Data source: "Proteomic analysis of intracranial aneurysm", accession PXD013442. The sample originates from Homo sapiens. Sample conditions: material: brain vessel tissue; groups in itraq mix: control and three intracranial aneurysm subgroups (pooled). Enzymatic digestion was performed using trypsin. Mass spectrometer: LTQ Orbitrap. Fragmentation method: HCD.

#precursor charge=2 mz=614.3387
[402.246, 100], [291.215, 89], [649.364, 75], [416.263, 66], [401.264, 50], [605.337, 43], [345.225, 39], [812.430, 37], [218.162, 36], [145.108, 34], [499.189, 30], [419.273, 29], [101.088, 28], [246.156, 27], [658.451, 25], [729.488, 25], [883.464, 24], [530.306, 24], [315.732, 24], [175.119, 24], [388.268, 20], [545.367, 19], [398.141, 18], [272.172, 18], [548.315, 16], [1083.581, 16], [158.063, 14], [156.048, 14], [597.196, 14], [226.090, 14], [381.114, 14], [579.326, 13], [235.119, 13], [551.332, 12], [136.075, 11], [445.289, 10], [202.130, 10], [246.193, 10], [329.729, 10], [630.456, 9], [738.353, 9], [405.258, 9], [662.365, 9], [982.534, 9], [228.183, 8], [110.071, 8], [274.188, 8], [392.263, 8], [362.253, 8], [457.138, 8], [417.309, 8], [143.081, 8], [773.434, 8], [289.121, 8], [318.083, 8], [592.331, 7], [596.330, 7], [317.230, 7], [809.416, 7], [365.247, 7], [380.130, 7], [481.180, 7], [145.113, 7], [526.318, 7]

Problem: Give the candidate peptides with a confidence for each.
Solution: {"(+144.10)-TVAYTEQK(+144.10)": 0.99}

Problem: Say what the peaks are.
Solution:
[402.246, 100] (y_2-NH3), [291.215, 89] (y_1), [649.364, 75] (y_4), [416.263, 66] (b_3), [401.264, 50] (y_2-H2O), [605.337, 43] (parent-H2O²⁺), [345.225, 39] (b_2), [812.430, 37] (y_5), [218.162, 36] (a_1), [145.108, 34] (intact tag), [499.189, 30] (?), [419.273, 29] (y_2), [101.088, 28] (?), [246.156, 27] (b_1), [658.451, 25] (?), [729.488, 25] (?), [883.464, 24] (y_6), [530.306, 24] (y_3-H2O), [315.732, 24] (?), [175.119, 24] (?), [388.268, 20] (a_3), [545.367, 19] (?), [398.141, 18] (?), [272.172, 18] (?), [548.315, 16] (y_3), [1083.581, 16] (?), [158.063, 14] (?), [156.048, 14] (?), [597.196, 14] (?), [226.090, 14] (?), [381.114, 14] (?), [579.326, 13] (b_4), [235.119, 13] (?), [551.332, 12] (a_4), [136.075, 11] (imm. Y), [445.289, 10] (?), [202.130, 10] (?), [246.193, 10] (?), [329.729, 10] (?), [630.456, 9] (?), [738.353, 9] (?), [405.258, 9] (?), [662.365, 9] (b_5-H2O), [982.534, 9] (y_7), [228.183, 8] (?), [110.071, 8] (?), [274.188, 8] (y_1-NH3), [392.263, 8] (?), [362.253, 8] (?), [457.138, 8] (?), [417.309, 8] (?), [143.081, 8] (?), [773.434, 8] (?), [289.121, 8] (?), [318.083, 8] (?), [592.331, 7] (?), [596.330, 7] (?), [317.230, 7] (a_2), [809.416, 7] (b_6), [365.247, 7] (?), [380.130, 7] (?), [481.180, 7] (?), [145.113, 7] (?), [526.318, 7] (?)